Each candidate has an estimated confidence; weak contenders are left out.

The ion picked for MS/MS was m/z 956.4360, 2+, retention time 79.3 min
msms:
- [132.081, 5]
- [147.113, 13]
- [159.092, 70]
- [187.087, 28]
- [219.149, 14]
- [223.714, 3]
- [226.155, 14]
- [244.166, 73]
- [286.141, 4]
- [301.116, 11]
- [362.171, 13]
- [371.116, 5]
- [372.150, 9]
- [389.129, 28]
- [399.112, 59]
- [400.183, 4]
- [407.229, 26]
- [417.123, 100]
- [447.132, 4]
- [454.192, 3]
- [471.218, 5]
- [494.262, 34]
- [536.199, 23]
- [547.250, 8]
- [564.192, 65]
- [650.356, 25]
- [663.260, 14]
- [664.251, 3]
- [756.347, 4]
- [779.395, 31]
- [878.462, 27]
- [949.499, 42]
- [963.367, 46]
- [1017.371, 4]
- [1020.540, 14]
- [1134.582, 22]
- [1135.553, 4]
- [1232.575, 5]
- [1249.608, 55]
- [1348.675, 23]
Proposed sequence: C[+39.9949]SWFVDNAAVEGVSYPK, 0.70
Measured neutral mass: 1910.857 Da
Ion assignments: 417.123 -> b_3, 244.166 -> y_2, 159.092 -> immonium W, 564.192 -> b_4, 399.112 -> b_3-18, 1249.608 -> y_12, 963.367 -> b_8, 949.499 -> y_9, 494.262 -> y_4, 779.395 -> y_7, 389.129 -> a_3, 878.462 -> y_8, 407.229 -> y_3, 650.356 -> y_6, 536.199 -> a_4, 1348.675 -> y_13, 1134.582 -> y_11, 663.260 -> b_5, 1020.540 -> y_10, 226.155 -> y_2-18, 362.171 -> int. FVD, 147.113 -> y_1, 301.116 -> int. DNA, 372.150 -> int. DNAA, 1232.575 -> y_12-17, 400.183 -> int. VDNA, 286.141 -> int. VEG, 1017.371 -> b_9-17

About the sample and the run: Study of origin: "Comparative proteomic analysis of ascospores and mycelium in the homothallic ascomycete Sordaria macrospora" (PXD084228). Biological source: Sordaria macrospora. Experimental condition: genotype: wild type; medium: SWG medium. Digest: trypsin. Setup: Q Exactive HF, HCD.